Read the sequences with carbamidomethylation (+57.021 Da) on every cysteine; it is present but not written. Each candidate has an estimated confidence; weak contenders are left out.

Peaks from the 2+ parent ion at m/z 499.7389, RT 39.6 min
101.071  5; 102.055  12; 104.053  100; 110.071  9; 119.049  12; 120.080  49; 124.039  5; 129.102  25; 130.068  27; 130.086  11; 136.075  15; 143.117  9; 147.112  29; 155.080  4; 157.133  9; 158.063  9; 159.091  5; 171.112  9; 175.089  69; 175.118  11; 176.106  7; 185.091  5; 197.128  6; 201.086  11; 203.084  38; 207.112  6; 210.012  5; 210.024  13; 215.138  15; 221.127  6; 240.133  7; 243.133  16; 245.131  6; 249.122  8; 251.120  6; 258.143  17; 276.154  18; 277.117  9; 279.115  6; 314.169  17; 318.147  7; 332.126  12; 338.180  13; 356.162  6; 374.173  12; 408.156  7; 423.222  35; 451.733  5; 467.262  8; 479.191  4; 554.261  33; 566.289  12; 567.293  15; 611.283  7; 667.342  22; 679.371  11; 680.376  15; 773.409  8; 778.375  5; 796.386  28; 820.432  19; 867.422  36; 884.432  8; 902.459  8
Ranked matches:
  MAEIMFEK | confident, 99%
Molecular formula: C44H71N9O13S2
Error: +2.0 ppm
Bonds covered: 7 of 7
Neutral mass: 997.463 Da
Marked peaks:
101.071  5 "unknown"; 102.055  12 "immonium E"; 104.053  100 "immonium M"; 110.071  9 "unknown"; 119.049  12 "unknown"; 120.080  49 "immonium F"; 124.039  5 "unknown"; 129.102  25 "y1-H2O"; 130.068  27 "unknown"; 130.086  11 "y1-NH3"; 136.075  15 "unknown"; 143.117  9 "unknown"; 147.112  29 "y1"; 155.080  4 "unknown"; 157.133  9 "unknown"; 158.063  9 "unknown"; 159.091  5 "unknown"; 171.112  9 "unknown"; 175.089  69 "a2"; 175.118  11 "unknown"; 176.106  7 "unknown"; 185.091  5 "unknown"; 197.128  6 "unknown"; 201.086  11 "internal AE"; 203.084  38 "b2"; 207.112  6 "unknown"; 210.012  5 "unknown"; 210.024  13 "unknown"; 215.138  15 "internal EI-CO"; 221.127  6 "unknown"; 240.133  7 "unknown"; 243.133  16 "internal EI"; 245.131  6 "internal IM"; 249.122  8 "internal FE-CO"; 251.120  6 "internal MF-CO"; 258.143  17 "y2-H2O"; 276.154  18 "y2"; 277.117  9 "internal FE"; 279.115  6 "internal MF"; 314.169  17 "internal AEI"; 318.147  7 "unknown"; 332.126  12 "b3"; 338.180  13 "unknown"; 356.162  6 "internal EIM-H2O"; 374.173  12 "internal EIM"; 408.156  7 "internal MFE"; 423.222  35 "y3"; 451.733  5 "unknown"; 467.262  8 "unknown"; 479.191  4 "unknown"; 554.261  33 "y4"; 566.289  12 "unknown"; 567.293  15 "unknown"; 611.283  7 "unknown"; 667.342  22 "y5"; 679.371  11 "unknown"; 680.376  15 "unknown"; 773.409  8 "unknown"; 778.375  5 "y6-H2O"; 796.386  28 "y6"; 820.432  19 "unknown"; 867.422  36 "y7"; 884.432  8 "unknown"; 902.459  8 "unknown"

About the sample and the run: Source organism: Actinia fragacea. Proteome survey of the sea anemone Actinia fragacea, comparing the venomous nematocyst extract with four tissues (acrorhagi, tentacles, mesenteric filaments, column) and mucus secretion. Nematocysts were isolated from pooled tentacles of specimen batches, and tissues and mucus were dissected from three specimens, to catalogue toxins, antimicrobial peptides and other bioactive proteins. Conditions of this sample: extract: SDT buffer protein extract, trypsin digest. Proteolysis was carried out with trypsin. Data were collected on Q Exactive HF.